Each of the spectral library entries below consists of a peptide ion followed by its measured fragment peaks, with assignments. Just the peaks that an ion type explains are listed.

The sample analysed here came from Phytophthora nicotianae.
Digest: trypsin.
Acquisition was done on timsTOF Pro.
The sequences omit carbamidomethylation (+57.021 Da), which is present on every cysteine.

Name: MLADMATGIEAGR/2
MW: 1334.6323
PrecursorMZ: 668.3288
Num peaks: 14
303.180 10 y(3)+
316.171 5 b(3)+
545.302 5 y(5)+
562.238 7 b(5)+
602.329 57 y(6)+
602.801 5 y(12)++
633.278 7 b(6)+
703.375 86 y(7)+
734.330 15 b(7)+
774.414 77 y(8)+
791.346 9 b(8)+
905.453 52 y(9)+
1020.481 41 y(10)+
1091.518 100 y(11)+
Reliability: 0.99

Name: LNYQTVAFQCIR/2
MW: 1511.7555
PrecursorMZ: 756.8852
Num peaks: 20
228.138 4 b(2)+
391.197 5 b(3)+
448.234 9 y(3)+
502.239 6 b(4)-NH3+
519.263 6 b(4)+
552.784 7 y(9)-H2O++
576.297 13 y(4)+
602.304 13 b(5)-H2O+
620.304 11 b(5)+
700.337 18 y(11)++
701.366 6 b(6)-H2O+
723.366 33 y(5)+
748.379 34 parent-NH3++
794.400 100 y(6)+
893.471 54 y(7)+
994.520 50 y(8)+
1048.522 4 b(9)-NH3+
1122.583 20 y(9)+
1267.632 13 y(10)-H2O+
1285.641 5 y(10)+
Reliability: 0.99